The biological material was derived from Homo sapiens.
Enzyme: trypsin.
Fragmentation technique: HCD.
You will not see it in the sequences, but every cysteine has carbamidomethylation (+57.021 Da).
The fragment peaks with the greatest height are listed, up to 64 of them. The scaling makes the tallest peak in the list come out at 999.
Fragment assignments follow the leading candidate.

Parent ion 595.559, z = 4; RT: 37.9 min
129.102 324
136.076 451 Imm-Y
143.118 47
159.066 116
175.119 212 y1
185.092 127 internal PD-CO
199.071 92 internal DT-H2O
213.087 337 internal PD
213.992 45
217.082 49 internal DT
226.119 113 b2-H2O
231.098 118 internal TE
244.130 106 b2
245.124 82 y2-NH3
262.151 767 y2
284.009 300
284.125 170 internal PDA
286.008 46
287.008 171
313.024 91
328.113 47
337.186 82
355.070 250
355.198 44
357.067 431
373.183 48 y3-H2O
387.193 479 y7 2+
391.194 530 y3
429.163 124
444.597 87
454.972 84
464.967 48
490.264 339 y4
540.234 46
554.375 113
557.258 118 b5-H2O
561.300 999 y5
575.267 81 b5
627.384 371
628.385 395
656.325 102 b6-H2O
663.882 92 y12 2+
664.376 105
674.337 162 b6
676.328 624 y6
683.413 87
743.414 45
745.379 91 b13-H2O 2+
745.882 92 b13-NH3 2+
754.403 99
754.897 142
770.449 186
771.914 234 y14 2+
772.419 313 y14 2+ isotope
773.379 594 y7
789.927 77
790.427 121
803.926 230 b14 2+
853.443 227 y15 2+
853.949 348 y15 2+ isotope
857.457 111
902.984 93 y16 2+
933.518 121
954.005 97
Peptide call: KDTETVYSEVRKAVPDAVESR
Probability: 0.99
Competing matches: none
Formula: C101H167N29O37 | Monoisotopic mass: 2378.2078 Da | Share of listed intensity explained: 65% | Bonds covered: 12 of 20 | Protein: Platelet endothelial cell adhesion molecule (PECAM1, P16284) | Taxon: Homo sapiens